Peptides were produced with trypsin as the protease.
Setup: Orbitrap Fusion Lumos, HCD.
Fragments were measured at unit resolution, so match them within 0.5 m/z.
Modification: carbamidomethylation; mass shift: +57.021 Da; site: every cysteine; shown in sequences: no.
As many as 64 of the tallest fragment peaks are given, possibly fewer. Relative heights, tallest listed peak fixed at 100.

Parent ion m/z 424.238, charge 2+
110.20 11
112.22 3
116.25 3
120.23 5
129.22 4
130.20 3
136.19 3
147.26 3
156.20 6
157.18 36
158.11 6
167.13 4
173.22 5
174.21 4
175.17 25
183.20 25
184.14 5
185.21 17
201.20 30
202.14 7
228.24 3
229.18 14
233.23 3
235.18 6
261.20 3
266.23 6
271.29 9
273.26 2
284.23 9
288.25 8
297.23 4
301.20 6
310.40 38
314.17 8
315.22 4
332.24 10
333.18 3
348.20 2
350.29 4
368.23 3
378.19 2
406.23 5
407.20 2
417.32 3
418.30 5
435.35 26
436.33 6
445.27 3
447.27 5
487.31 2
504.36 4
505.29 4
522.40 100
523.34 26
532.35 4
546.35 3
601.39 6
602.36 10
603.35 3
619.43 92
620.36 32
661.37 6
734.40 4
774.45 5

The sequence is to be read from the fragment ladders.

The 2+ precursor ion, m/z 424.238, has neutral mass 846.461 Da.

y ions in order from the C-terminus, measured from water plus a proton (19.018):
y1 175.17: +156.15 = R
y2 288.25: +113.08 = L/I
y3 435.35: +147.10 = F
y4 522.40: +87.05 = S
y5 619.43: +97.03 = P
y6 734.40: +114.97 = D
Taking the last y ion from MH+ leaves 113.07 = L/I

Spectrum assigned to LDPSFLR (calc. 846.460 Da). These steps cannot tell L from I.

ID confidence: secure
Marked peaks:
175.17  y1
288.25  y2
435.35  y3
522.40  y4
619.43  y5
310.40  y5²⁺
734.40  y6
229.18  b2
157.18  y1-H2O
271.29  y2-NH3
417.32  y3-H2O
418.30  y3-NH3
504.36  y4-H2O
505.29  y4-NH3
601.39  y5-H2O
602.36  y5-NH3
201.20  a2
532.35  a5
120.23  immonium F
436.33  y3 M+1
523.34  y4 M+1
603.35  y5-NH3 M+1
620.36  y5 M+1